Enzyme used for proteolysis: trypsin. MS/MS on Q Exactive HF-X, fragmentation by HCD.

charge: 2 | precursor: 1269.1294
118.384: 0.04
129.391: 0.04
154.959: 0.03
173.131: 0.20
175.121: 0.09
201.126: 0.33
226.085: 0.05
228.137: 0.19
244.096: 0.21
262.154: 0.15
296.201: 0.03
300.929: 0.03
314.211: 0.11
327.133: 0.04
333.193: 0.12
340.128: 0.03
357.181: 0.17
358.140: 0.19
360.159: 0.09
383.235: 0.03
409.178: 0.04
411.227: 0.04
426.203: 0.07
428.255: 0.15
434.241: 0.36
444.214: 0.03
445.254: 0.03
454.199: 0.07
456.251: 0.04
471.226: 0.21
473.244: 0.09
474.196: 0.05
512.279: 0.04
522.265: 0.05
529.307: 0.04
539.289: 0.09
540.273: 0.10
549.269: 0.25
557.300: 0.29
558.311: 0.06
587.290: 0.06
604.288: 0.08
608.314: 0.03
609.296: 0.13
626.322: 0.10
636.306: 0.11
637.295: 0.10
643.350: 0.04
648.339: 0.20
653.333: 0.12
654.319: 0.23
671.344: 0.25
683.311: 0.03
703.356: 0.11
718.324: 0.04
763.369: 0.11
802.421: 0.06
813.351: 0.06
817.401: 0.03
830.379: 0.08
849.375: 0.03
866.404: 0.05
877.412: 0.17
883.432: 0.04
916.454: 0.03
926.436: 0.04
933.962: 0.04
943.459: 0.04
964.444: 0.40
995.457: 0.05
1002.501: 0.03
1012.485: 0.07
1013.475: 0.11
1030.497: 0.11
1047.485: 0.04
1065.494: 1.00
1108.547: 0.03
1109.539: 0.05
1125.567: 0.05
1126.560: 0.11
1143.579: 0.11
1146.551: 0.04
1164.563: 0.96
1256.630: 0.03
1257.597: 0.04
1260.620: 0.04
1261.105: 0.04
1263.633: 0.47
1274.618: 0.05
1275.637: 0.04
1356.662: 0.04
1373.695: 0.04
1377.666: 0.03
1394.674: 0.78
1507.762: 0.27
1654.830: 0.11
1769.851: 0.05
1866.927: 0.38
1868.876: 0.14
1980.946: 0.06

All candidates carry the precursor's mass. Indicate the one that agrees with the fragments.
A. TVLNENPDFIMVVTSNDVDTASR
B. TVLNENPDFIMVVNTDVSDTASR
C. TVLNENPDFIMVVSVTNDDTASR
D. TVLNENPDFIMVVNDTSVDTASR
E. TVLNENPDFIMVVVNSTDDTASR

The answer is A, TVLNENPDFIMVVTSNDVDTASR. Matching b and y ions: 29 for A, 26 for B, 25 for C, 26 for D and 25 for E.

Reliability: 99%
Marked peaks:
  173.131 a2
  175.121 y1
  201.126 b2
  226.085 int(NE-H2O)
  228.137 int(LN)
  244.096 int(NE)
  262.154 y2
  296.201 b3-H2O
  314.211 b3
  327.133 int(NPD)
  333.193 y3
  340.128 int(NEN-H2O)
  357.181 int(LNE)
  358.140 int(NEN)
  360.159 int(PDF)
  411.227 b4-NH3
  428.255 b4
  434.241 y4
  456.251 int(VLNE)
  471.226 int(LNEN)
  473.244 int(PDFI)
  529.307 a5
  539.289 b5-H2O
  540.273 b5-NH3
  549.269 y5
  557.300 b5
  604.288 int(PDFIM)
  643.350 a6
  648.339 y6
  653.333 b6-H2O
  654.319 b6-NH3
  671.344 b6
  703.356 int(PDFIMV)
  763.369 y7
  866.404 b8-NH3
  877.412 y8
  883.432 b8
  933.962 y17^2
  964.444 y9
  1002.501 a9
  1012.485 b9-H2O
  1013.475 b9-NH3
  1030.497 b9
  1047.485 y10-H2O
  1065.494 y10
  1125.567 b10-H2O
  1126.560 b10-NH3
  1143.579 b10
  1146.551 y11-H2O
  1164.563 y11
  1257.597 b11-NH3
  1260.620 precursor-NH3^2
  1263.633 y12
  1274.618 b11
  1356.662 b12-NH3
  1373.695 b12
  1394.674 y13
  1507.762 y14
  1654.830 y15
  1769.851 y16
  1866.927 y17
  1980.946 y18